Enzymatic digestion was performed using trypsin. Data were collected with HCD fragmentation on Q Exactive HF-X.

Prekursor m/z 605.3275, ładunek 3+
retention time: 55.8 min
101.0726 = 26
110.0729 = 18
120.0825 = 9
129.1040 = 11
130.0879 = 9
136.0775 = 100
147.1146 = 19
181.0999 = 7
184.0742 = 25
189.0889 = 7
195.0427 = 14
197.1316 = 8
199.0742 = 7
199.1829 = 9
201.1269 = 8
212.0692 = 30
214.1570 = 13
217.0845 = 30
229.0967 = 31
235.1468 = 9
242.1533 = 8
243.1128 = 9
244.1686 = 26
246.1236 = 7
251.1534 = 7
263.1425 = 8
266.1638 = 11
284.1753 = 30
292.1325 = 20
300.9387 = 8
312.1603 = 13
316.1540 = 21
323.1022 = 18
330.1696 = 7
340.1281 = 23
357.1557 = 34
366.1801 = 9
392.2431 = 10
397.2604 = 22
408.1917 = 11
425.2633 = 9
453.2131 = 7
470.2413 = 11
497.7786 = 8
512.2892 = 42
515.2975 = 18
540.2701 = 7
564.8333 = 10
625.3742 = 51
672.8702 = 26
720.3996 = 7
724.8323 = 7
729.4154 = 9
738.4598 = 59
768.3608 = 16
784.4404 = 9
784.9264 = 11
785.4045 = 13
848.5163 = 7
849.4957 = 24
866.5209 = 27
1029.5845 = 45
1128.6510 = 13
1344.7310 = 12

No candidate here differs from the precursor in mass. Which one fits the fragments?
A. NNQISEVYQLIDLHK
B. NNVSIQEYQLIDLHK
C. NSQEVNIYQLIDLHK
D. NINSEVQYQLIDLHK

Choice A (NNQISEVYQLIDLHK). Ion types: b and y; matched: 17 for A, 10 for B, 9 for C and 9 for D.

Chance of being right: 99%
Fragment ions: y1 = 147.11 | y2 = 284.18 | y3 = 397.26 | y4 = 512.29 | y5 = 625.37 | y6 = 738.46 | y7 = 866.52 | y8 = 1029.58 | y8^2+ = 515.30 | y9 = 1128.65 | y9^2+ = 564.83 | y11 = 1344.73 | y11^2+ = 672.87 | y12^2+ = 729.42 | b2 = 229.10 | b3 = 357.16 | b4 = 470.24 | y1-18 = 129.10 | y1-17 = 130.09 | y2-18 = 266.16 | y7-18 = 848.52 | y7-17 = 849.50 | y13-18^2+ = 784.44 | y13-17^2+ = 784.93 | b2-17 = 212.07 | b3-17 = 340.13 | b4-17 = 453.21 | b7-17 = 768.36 | int. SE-28 = 189.09 | int. SE-18 = 199.07 | int. IS = 201.13 | int. QI-28 = 214.16 | int. SE = 217.08 | int. VY-28 = 235.15 | int. QI = 242.15 | int. NQ = 243.11 | int. LH = 251.15 | int. VY = 263.14 | int. YQ = 292.13 | int. ISE-18 = 312.16 | int. SEV = 316.15 | int. ISE = 330.17 | int. DLH = 366.18 | Q immonium = 101.07 | H immonium = 110.07 | Y immonium = 136.08